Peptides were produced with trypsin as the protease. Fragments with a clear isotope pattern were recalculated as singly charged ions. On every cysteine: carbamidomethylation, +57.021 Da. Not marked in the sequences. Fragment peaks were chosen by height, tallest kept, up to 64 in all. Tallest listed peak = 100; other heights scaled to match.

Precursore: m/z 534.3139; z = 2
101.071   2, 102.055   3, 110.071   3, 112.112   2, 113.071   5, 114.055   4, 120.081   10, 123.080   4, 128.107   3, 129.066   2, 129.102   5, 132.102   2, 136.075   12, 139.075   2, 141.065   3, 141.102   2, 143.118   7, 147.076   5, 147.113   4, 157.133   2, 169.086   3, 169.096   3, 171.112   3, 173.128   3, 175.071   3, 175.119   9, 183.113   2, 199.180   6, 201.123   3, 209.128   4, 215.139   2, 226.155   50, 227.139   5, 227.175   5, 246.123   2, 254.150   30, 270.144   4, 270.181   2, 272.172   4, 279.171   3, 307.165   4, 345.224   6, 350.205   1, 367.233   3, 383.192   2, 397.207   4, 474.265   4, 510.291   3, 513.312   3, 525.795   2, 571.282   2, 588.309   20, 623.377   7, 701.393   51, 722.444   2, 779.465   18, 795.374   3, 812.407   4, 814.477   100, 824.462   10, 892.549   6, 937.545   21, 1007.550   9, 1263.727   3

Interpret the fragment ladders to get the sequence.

The precursor is at m/z 534.3139, its charge is 2+, and its neutral mass is 1066.613 Da.

With water plus a proton (19.018) as the starting point, the y ladder from the C-terminus reads:
y1 175.119: +156.101 = R
y3 345.224: +170.105 = perhaps A + V, or G + L/I (order unknown)
y4 474.265: +129.041 = E
y5 588.309: +114.044 = N
y6 701.393: +113.084 = L/I
y7 814.477: +113.084 = L/I
Taking the last y ion from MH+ leaves 253.14 = perhaps P + R (order unknown)

b series, N-terminal residue first, counted from a proton (1.007):
b1 141.065: +140.058 = N with the terminal +26.02
b2 254.150: +113.085 = L/I
b3 367.233: +113.083 = L/I

The steps fix [+26.0157]-NLLLNE(170.105 Da)R, where a mass stands for residues that they leave open. L is written for L/I.

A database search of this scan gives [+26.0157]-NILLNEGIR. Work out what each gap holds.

170.105 = GI (calculated 170.106)
The whole peptide comes to 1066.613 Da, against 1066.613 measured.

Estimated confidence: 85%
Explained peaks: 102.055 imm. E, 113.071 a1, 141.065 b1, 143.118 int GI-CO, 171.112 int GI, 175.119 y1, 199.180 int IL-CO, 226.155 a2, 227.175 int IL, 254.150 b2, 345.224 y3, 350.205 b3-NH3, 367.233 b3, 474.265 y4, 525.795 p-NH3^2+, 571.282 y5-NH3, 588.309 y5, 701.393 y6, 814.477 y7